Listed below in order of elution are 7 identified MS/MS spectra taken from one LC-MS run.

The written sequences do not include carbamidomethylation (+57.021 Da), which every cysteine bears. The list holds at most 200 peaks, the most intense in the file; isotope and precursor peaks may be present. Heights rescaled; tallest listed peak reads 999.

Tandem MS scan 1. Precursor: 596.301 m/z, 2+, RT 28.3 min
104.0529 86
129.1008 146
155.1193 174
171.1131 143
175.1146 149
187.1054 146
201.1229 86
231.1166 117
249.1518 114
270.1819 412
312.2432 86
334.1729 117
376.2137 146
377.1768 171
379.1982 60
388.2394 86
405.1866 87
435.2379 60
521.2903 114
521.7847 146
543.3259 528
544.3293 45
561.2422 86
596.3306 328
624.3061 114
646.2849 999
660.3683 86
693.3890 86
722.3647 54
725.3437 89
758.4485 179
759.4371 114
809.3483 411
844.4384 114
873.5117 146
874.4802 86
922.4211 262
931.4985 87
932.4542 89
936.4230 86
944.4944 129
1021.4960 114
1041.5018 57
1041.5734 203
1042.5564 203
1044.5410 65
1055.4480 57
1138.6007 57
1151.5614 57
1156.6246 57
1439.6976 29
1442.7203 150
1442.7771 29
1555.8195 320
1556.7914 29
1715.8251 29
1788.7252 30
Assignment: VAVLYPGDSDR
Estimated confidence: confident
Also possible: n/a
PTMs: none
Formula: C52H82N14O18
Backbone bonds with an ion: 5 of 10
Annotated peaks: 646.2849: y6, 270.1819: b3, 809.3483: y7, 922.4211: y8, 377.1768: y3, 171.1131: b2, 1021.4960: y9

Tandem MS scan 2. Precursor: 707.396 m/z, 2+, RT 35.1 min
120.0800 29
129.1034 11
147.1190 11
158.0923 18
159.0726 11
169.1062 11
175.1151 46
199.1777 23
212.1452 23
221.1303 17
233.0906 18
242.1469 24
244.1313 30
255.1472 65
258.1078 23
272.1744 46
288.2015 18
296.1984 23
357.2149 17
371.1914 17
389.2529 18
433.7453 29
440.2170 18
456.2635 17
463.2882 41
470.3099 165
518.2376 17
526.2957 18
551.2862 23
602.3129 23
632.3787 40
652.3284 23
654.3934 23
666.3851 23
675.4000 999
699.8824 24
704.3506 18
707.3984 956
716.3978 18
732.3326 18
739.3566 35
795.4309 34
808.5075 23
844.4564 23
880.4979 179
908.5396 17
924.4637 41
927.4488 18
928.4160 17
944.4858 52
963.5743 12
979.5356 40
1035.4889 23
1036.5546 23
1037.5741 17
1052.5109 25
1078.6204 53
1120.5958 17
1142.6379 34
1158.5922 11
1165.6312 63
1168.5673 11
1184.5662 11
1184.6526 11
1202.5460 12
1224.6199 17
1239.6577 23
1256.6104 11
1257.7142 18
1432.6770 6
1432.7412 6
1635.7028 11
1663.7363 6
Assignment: VIM[+15.9949]ELRADVVPR
Estimated confidence: probable
Also possible: n/a
PTMs: oxidation on M3
Formula: C61H108N18O18S
Backbone bonds with an ion: 5 of 11
Annotated peaks: 675.4000: p-CH4SO(2+), 707.3984: p(2+), 470.3099: y4, 255.1472: y2-NH3, 944.4858: b8, 272.1744: y2, 463.2882: y8(2+), 1142.6379: b10, 602.3129: b5, 296.1984: b3-CH4SO, 1239.6577: b11, 158.0923: y1-NH3, 927.4488: b8-NH3, 908.5396: y8-NH3, 1037.5741: y9-NH3

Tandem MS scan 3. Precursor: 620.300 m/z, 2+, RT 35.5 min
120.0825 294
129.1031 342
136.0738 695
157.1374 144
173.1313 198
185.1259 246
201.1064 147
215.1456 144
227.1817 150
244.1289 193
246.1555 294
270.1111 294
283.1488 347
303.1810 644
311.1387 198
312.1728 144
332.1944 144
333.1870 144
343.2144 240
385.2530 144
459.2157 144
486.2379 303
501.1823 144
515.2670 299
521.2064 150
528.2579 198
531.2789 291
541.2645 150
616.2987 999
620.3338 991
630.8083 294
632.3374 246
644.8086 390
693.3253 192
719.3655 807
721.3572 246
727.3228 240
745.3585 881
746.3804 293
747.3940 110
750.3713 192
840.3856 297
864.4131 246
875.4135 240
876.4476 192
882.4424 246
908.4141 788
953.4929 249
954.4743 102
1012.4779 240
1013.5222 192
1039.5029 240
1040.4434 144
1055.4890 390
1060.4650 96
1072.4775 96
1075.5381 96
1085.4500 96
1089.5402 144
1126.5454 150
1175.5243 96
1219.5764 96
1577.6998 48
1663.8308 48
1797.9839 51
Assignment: LAFYETGDAPR
Estimated confidence: confident
Also possible: n/a
PTMs: none
Formula: C56H82N14O18
Backbone bonds with an ion: 7 of 10
Annotated peaks: 616.2987: y6, 745.3585: y7, 908.4141: y8, 136.0738: Y immonium, 1055.4890: y9, 515.2670: y5, 120.0825: F immonium, 185.1259: b2, 343.2144: y3, 727.3228: y7-H2O, 1126.5454: y10, 157.1374: a2, 332.1944: b3

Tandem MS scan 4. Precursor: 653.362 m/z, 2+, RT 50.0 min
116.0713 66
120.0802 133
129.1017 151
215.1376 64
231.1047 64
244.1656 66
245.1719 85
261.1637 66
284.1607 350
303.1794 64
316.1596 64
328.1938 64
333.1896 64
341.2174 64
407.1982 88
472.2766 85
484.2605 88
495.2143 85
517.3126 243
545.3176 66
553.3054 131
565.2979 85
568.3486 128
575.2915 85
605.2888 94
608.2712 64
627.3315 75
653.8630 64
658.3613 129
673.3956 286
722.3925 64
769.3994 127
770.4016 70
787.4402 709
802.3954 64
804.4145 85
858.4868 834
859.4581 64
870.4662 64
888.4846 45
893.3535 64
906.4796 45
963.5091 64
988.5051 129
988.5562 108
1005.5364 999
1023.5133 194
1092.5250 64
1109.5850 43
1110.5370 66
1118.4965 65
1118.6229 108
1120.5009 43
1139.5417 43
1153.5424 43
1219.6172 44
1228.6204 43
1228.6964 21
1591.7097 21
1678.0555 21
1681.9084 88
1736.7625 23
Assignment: LTKGTATNFQPK
Estimated confidence: probable
Also possible: n/a
PTMs: none
Formula: C58H96N16O18
Backbone bonds with an ion: 5 of 11
Protein match: Transient receptor potential cation channel, subfamily M, member 4a (A0A8C1XZE0)
Annotated peaks: 787.4402: b8, 673.3956: b7, 120.0802: F immonium, 244.1656: y2, 328.1938: b7-H2O(2+), 963.5091: y9, 906.4796: y8

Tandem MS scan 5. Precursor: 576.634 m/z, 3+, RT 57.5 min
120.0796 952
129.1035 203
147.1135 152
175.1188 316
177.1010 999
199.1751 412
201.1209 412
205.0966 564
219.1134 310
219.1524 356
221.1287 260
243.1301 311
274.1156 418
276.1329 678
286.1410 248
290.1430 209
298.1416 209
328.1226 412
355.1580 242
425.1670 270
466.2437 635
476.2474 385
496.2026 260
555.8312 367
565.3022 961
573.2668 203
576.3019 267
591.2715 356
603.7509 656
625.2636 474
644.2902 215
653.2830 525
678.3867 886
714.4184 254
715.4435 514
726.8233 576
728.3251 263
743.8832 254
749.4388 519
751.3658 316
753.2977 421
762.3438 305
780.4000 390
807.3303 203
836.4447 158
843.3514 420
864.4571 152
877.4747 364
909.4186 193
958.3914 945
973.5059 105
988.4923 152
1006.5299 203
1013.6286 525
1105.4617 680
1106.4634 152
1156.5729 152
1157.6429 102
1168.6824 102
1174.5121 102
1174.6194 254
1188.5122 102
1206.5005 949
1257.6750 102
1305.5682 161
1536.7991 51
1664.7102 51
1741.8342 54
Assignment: LIPDDPAEQALVYQR
Estimated confidence: confident
Also possible: n/a
PTMs: none
Formula: C77H122N20O25
Backbone bonds with an ion: 9 of 14
Annotated peaks: 565.3022: y4, 678.3867: y5, 466.2437: y3, 749.4388: y6, 877.4747: y7, 175.1188: y1, 751.3658: y13(2+), 1174.6194: y10, 1006.5299: y8

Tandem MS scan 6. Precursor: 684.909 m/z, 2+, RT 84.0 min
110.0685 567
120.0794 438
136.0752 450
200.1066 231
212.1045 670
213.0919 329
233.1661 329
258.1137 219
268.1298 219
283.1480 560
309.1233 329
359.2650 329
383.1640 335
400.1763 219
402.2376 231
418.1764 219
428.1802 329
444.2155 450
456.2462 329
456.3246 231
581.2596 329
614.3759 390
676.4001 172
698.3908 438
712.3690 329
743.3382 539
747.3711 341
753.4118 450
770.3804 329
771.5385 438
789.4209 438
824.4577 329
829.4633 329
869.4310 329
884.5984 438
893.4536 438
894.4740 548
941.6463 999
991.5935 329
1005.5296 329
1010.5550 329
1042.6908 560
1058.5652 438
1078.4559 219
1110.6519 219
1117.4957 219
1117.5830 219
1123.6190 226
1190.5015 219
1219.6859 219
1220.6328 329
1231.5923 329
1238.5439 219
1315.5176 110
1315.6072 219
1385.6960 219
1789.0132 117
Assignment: DPNTGLSLLVIVK
Estimated confidence: probable
Also possible: n/a
PTMs: none
Formula: C62H109N15O19
Backbone bonds with an ion: 5 of 12
Annotated peaks: 941.6463: y9, 1042.6908: y10, 894.4740: b9-NH3, 771.5385: y7, 213.0919: b2, 309.1233: b3-H2O, 359.2650: y3, 428.1802: b4, 581.2596: b6-NH3, 1010.5550: b10, 676.4001: p-NH3(2+)

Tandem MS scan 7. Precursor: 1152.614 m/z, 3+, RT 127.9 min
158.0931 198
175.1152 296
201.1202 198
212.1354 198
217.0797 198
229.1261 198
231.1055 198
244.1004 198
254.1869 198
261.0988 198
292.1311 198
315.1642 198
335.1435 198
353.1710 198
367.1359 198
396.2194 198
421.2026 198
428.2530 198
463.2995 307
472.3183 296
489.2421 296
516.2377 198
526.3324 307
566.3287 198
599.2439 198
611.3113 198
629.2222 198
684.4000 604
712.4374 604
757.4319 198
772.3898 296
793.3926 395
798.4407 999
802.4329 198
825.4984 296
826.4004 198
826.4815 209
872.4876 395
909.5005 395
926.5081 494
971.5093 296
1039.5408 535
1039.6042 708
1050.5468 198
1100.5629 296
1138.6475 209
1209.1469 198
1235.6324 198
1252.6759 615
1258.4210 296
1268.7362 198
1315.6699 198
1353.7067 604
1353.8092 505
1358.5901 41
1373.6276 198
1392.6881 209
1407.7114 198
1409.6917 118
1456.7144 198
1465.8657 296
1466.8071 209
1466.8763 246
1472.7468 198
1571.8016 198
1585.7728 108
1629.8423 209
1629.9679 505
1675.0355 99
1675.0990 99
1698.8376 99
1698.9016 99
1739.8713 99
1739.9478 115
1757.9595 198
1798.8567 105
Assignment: KGQVLSVCVEEENIIQYITNVLQNPDLALR
Estimated confidence: probable
Also possible: n/a
PTMs: only the fixed ones
Formula: C151H251N41O49S
Backbone bonds with an ion: 16 of 29
Annotated peaks: 798.4407: y7, 1039.6042: y9, 1252.6759: y11, 684.4000: y6, 712.4374: b7, 926.5081: y8, 793.3926: b14(2+), 526.3324: b5, 175.1152: y1, 472.3183: y4, 971.5093: b9, 1100.5629: b10, 1466.8071: y13, 1138.6475: y10, 158.0931: y1-NH3, 315.1642: TNV internal, 396.2194: b4-NH3, 1209.1469: b21(2+), 1456.7144: y25-H2O(2+), 1571.8016: y27(2+), 1757.9595: y15, 1739.9478: y15-H2O, 1585.7728: b14, 1698.9016: b15

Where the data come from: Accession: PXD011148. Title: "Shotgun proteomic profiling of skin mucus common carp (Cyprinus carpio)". Source organism: Cyprinus carpio. Sample conditions: material: skin mucus; treatment: Ichthyophthirius multifiliis exposure by cohabitation; time: 9 days post-exposure; group: exposed 9 days. Proteins were digested with trypsin. MS/MS acquired on TripleTOF 5600.